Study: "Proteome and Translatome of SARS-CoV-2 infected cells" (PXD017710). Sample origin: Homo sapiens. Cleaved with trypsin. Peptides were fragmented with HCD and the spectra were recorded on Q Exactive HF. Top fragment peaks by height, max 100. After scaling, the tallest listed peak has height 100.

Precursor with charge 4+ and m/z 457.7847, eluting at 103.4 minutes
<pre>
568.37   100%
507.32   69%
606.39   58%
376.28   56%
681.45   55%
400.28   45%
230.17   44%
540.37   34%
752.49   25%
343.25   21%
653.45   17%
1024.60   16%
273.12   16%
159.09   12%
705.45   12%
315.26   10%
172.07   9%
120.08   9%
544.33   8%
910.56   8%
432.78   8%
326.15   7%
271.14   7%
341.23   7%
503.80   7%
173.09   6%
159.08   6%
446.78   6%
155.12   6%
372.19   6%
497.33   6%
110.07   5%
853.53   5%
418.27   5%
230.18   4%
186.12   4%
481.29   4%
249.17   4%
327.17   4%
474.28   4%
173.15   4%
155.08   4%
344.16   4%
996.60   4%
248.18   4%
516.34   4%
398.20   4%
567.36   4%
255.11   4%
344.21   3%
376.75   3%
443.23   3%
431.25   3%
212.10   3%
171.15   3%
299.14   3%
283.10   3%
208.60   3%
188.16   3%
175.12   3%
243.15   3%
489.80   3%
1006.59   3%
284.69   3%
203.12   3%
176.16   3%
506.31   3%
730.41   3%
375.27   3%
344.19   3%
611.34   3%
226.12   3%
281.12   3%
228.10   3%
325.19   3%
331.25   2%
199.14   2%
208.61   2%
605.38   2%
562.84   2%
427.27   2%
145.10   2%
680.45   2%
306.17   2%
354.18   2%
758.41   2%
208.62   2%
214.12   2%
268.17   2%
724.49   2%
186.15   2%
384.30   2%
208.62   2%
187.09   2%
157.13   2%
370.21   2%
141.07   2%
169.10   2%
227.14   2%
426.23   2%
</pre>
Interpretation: [TMT6plex]-LGPALATGNVVVMK[TMT6plex] (99%)
Modified residues: a TMT 6/10/11-plex tag on the N-terminus and a TMT 6/10/11-plex tag on K14
Monoisotopic mass: 1827.1058 Da
Precursor mass error: +2.1 ppm
Share of listed intensity explained: 75%
Protein's organism: Homo sapiens
Order not fixed by the main ion series: none
Ions assigned: 141.07 int TG-H2O, 145.10 int AT-CO, 155.08 int GP, 159.08 int TG, 169.10 int PA, 171.15 int VV-CO, 172.07 int GN, 173.09 int AT, 186.12 int NV-CO, 199.14 int VV, 214.12 int NV, 226.12 int GPA, 230.17 cleaved tag, 255.11 int TGN-H2O, 271.14 int GNV, 273.12 int TGN, 315.26 a1, 343.25 b1, 344.16 int ATGN, 370.21 int GNVV, 372.19 int TGNV, 376.28 y1, 400.28 b2, 497.33 b3, 507.32 y2, 540.37 a4, 568.37 b4, 606.39 y3, 653.45 a5, 681.45 b5, 705.45 y4, 724.49 a6, 752.49 b6, 853.53 b7, 910.56 b8, 996.60 a9, 1006.59 b9-H2O, 1024.60 b9